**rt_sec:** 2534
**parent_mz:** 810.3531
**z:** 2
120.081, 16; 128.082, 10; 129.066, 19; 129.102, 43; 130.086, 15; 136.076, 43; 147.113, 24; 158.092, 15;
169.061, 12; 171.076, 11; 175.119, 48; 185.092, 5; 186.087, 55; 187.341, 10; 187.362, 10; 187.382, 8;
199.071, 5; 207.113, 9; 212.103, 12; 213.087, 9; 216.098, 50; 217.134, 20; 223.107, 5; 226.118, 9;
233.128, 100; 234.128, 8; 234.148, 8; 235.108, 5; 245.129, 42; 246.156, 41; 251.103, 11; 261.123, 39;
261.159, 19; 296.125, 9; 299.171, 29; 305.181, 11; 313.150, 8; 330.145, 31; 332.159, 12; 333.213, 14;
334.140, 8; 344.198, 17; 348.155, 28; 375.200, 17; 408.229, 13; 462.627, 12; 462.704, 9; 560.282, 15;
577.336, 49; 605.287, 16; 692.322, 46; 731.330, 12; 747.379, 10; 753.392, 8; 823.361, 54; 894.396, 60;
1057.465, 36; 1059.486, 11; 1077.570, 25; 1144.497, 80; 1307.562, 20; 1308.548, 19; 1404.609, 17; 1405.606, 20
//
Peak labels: 136.08 = imm(Y), 158.09 = y1-NH3, 175.12 = y1, 199.07 = b2-NH3, 216.10 = b2, 246.16 = y2, 296.13 = b3-NH3, 313.15 = b3, 330.15 = int PYS-H2O, 348.16 = int PYS, 375.20 = y3, 605.29 = y5, 692.32 = y6, 823.36 = y7, 894.40 = y8, 1057.47 = y9, 1144.50 = y10, 1307.56 = y11, 1404.61 = y12, 1405.61 = y12 isotope
ID: TNPYSYAMSTEEAR - confident, 99%
Backbone bonds with an ion: 11 of 13 | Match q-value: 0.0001 | Protein: Baculoviral IAP repeat-containing protein 2 (BIRC2, Q13490) | Position in protein: 174-187 | Observed mass: 1618.692 Da | Stretches of unproven order: T1-N2, T10-E11

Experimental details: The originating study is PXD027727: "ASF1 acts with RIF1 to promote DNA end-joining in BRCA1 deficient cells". Sample species: Homo sapiens. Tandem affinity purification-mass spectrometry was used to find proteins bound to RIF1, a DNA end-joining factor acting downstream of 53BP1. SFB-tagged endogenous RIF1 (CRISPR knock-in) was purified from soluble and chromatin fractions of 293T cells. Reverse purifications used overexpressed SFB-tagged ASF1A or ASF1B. The peptides result from digestion with trypsin. Run on Q Exactive HF, fragmented with HCD.